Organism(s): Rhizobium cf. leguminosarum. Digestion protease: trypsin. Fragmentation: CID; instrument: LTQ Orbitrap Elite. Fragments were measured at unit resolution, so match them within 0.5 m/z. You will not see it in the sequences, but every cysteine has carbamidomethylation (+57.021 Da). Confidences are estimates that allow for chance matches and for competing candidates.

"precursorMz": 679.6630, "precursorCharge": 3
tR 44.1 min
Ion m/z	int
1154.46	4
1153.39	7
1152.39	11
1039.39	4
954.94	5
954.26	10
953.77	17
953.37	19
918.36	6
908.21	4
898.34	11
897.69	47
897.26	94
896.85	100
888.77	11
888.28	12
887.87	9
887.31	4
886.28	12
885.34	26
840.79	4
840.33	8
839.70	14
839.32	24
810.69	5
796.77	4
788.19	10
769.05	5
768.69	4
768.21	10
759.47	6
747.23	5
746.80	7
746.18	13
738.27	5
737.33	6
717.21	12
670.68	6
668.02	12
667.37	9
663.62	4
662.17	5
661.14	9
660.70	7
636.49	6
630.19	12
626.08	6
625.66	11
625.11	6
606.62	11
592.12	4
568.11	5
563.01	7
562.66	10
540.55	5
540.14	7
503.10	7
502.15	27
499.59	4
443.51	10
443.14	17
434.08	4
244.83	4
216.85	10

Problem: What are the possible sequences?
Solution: MLDGEQIDHLPASQGAQAR, 0.99

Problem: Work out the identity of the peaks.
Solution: [(434.08, "y9-H2O++"), (443.14, "y9++"), (499.59, "y10++"), (502.15, "y5"), (503.10, "y5 isotope"), (625.11, "b11++"), (630.19, "y6"), (661.14, "b12++"), (717.21, "y7"), (737.33, "y14-H2O++"), (746.18, "y14++"), (768.21, "b14++"), (788.19, "y8"), (796.77, "b15++"), (810.69, "y15++"), (839.32, "y16++"), (885.34, "y9"), (886.28, "y9 isotope"), (896.85, "y17++"), (953.37, "y18++"), (1039.39, "b9"), (1152.39, "b10"), (1153.39, "b10 isotope")]